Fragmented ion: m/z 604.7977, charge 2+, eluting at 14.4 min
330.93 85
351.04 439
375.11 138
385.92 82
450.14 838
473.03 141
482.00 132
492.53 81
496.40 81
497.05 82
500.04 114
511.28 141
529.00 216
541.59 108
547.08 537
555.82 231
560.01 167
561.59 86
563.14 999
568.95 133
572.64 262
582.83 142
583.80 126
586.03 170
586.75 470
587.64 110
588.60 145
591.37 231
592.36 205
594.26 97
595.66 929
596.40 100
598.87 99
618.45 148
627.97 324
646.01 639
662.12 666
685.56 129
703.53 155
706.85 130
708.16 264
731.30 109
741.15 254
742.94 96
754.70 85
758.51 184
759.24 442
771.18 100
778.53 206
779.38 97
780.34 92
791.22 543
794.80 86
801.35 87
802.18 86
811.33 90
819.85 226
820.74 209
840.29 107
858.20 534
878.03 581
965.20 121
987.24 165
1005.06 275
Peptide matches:
1. AGDSSEVIVM(+15.99)GK [0.99]
Modified residues: oxidation on M10
Formula: C49H85N13O20S
Mass error: +4.5 ppm
Matched intensity: 56%
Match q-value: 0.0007
Protein: BglG family transcriptional antiterminator (C8U37_11913, A0A2T5IDT3)
Species: Trichococcus patagoniensis
Precursor neutral mass: 1207.581 Da
Assignments:
330.93 85 b4
351.04 439 y3
375.11 138 none
385.92 82 none
450.14 838 y4
473.03 141 none
482.00 132 none
492.53 81 none
496.40 81 none
497.05 82 none
500.04 114 none
511.28 141 none
529.00 216 b6-H2O
541.59 108 none
547.08 537 b6
555.82 231 none
560.01 167 none
561.59 86 none
563.14 999 y5
568.95 133 none
572.64 262 none
582.83 142 none
583.80 126 none
586.03 170 none
586.75 470 none
587.64 110 none
588.60 145 none
591.37 231 none
592.36 205 none
594.26 97 none
595.66 929 prec-H2O 2+
596.40 100 none
598.87 99 none
618.45 148 none
627.97 324 b7-H2O
646.01 639 b7
662.12 666 y6
685.56 129 none
703.53 155 none
706.85 130 none
708.16 264 none
731.30 109 none
741.15 254 b8-H2O
742.94 96 none
754.70 85 none
758.51 184 none
759.24 442 b8
771.18 100 none
778.53 206 none
779.38 97 none
780.34 92 none
791.22 543 y7
794.80 86 none
801.35 87 none
802.18 86 none
811.33 90 none
819.85 226 none
820.74 209 none
840.29 107 b9-H2O
858.20 534 b9
878.03 581 y8
965.20 121 y9
987.24 165 b10-H2O
1005.06 275 none

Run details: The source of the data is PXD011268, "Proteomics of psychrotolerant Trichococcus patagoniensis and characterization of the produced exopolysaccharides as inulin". The biological material was derived from Trichococcus patagoniensis. Recorded for this sample: strain: DSM 18806T; material: cells; treatment: growth at 0 °C; extract: French press lysate, in-gel tryptic digest; fraction: gel slice d. Digestion protease: trypsin. Acquisition details: instrument LTQ Orbitrap, fragmentation CID. Fragment m/z values are accurate only to about 0.5.